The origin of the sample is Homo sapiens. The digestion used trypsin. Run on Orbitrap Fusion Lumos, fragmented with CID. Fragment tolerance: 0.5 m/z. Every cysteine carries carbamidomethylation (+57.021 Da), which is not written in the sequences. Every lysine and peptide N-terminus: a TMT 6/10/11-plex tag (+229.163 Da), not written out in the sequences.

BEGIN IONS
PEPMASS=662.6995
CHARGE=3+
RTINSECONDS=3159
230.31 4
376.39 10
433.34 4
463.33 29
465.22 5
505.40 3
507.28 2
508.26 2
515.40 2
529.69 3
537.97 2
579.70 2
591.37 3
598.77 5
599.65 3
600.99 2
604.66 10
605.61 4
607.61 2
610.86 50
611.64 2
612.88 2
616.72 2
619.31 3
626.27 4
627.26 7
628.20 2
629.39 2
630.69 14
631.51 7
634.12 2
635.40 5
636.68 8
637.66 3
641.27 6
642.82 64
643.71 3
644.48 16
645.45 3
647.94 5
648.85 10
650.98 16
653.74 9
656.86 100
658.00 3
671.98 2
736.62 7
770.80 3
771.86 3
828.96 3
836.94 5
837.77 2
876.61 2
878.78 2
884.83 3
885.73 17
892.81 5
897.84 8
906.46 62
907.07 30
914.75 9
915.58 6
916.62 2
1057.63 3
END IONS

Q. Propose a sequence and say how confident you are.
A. SIGTANRPMGAGEALRR
Certainty: probable
Other possibilities: none in contention

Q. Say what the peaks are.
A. y_4 515.40, b_16(3+) 604.66, y_5 644.48, y_5+i 645.45, p-H2O(3+) 656.86, b_13(2+) 736.62, b_14(2+) 771.86, b_16(2+) 906.46, y_10 1057.63

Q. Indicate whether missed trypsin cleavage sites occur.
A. The peptide has 1, after R16.

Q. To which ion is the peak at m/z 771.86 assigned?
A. m/z 771.86 corresponds to b_14(2+), i.e. the first 14 residues (SIGTANRPMGAGEA), charge 2+.

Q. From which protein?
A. Interleukin enhancer-binding factor 3 (ILF3, Q12906), residues 258 to 274.

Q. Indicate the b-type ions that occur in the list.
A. b13, b14 and b16.